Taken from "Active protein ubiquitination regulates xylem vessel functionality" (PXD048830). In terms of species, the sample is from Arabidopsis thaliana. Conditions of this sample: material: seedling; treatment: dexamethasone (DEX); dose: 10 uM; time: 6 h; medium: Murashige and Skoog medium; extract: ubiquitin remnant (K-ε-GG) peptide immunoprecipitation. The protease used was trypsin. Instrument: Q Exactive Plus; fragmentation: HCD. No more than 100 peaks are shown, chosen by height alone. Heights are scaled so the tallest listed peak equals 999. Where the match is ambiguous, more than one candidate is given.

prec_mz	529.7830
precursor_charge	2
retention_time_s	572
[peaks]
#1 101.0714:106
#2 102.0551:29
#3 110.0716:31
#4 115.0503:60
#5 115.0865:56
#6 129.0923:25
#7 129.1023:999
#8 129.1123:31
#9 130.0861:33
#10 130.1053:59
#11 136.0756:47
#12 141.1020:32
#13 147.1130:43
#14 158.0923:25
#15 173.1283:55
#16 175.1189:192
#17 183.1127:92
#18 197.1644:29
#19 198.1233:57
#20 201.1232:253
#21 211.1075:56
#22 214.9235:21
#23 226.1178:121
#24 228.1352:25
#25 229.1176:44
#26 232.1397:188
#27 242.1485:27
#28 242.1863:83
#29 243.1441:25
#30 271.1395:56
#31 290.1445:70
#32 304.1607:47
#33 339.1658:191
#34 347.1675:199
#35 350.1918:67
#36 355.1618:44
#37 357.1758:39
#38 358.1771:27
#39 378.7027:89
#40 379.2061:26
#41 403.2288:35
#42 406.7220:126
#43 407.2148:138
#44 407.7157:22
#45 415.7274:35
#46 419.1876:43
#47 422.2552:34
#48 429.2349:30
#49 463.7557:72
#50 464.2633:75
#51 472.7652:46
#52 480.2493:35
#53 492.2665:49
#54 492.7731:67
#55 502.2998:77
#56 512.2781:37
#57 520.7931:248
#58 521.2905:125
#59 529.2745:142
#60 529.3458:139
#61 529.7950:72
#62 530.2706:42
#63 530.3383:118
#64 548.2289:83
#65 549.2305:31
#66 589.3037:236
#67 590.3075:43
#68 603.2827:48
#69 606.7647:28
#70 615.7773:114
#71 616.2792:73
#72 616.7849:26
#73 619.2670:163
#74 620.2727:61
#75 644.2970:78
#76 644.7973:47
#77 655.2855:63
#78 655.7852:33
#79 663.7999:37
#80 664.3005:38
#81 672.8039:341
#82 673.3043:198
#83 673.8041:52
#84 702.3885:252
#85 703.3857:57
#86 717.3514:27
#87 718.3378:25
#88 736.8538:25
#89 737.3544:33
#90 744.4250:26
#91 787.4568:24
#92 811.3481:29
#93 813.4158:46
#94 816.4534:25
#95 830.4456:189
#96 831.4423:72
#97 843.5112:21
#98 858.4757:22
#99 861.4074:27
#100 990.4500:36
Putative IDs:
1) EVQLK(gg)DGR | confident, 99%
Modified residues: a diglycine remnant of ubiquitin on K5 | Chemical formula: C43H75N15O16 | Calculated monoisotopic mass: 1057.5516 Da | Backbone bonds with an ion: 6 of 7 | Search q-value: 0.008 | Observed mass: 1057.551 Da | Order not fixed by the main ion series: E1-V2
Fragment assignments: imm. Q = 101.0714 | a1 = 102.0551 | imm. R = 129.1123 | y1-NH3 = 158.0923 | y1 = 175.1189 | a2 = 201.1232 | b2-H2O = 211.1075 | b2 = 229.1176 | y2 = 232.1397 | b3-H2O = 339.1658 | y3 = 347.1675 | b3 = 357.1758 | y6-H2O²⁺ = 406.7220 | y6-NH3²⁺ = 407.2148 | y6-NH3²⁺ isotope = 407.7157 | y6²⁺ = 415.7274 | y4 = 589.3037 | y4 isotope = 590.3075 | y5 = 702.3885 | y5 isotope = 703.3857 | y6-NH3 = 813.4158 | y6 = 830.4456 | y6 isotope = 831.4423